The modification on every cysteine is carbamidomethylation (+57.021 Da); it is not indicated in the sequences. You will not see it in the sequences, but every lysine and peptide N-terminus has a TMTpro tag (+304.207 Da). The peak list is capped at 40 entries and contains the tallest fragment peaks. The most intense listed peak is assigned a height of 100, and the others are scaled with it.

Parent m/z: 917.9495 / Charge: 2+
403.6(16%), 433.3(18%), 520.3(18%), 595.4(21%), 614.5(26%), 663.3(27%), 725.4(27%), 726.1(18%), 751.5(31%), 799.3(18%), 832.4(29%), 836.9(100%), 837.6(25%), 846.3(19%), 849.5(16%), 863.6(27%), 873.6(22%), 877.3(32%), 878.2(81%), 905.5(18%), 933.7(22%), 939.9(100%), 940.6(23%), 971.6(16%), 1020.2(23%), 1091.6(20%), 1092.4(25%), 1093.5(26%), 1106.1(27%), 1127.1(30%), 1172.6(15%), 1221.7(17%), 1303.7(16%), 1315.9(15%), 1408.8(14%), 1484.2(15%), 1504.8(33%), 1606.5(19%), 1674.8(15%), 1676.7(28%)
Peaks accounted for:
- 1504.8: b11
- 725.4: y7-H2O
- 663.3: b3
- 614.5: y6
- 1092.4: b7
- 433.3: b1
- 1221.7: b8
- 1303.7: y12
- 1172.6: y11
Matches:
#1 QVMQGEDEPADGVR [90%]
Molecular formula: C69[13C]7H124N20[15N]2O28S | Error: -0.4 ppm | Backbone bonds with an ion: 6 of 13 | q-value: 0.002 | Protein match: Adhesion G protein-coupled receptor G3 (Adgrg3, Q8R0T6) | Residues: 117-130

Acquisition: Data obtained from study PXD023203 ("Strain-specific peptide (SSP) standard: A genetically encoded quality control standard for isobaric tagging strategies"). The sample was obtained from Mus musculus. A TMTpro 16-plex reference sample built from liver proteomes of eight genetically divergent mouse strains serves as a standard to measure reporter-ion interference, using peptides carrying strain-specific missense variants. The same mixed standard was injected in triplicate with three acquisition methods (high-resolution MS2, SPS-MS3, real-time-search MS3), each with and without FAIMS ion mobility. Experimental condition: material: liver; mixed channels: liver from 8 mouse strains (129S1/SvImJ, A/J, C57BL/6J, CAST/EiJ, NOD/ShiLtJ, NZO/HlLtJ, PWK/PhJ, WSB/EiJ). Digestion: trypsin. These are CID spectra acquired on Orbitrap Eclipse. Fragment masses are of low resolution, good to about 0.5 m/z.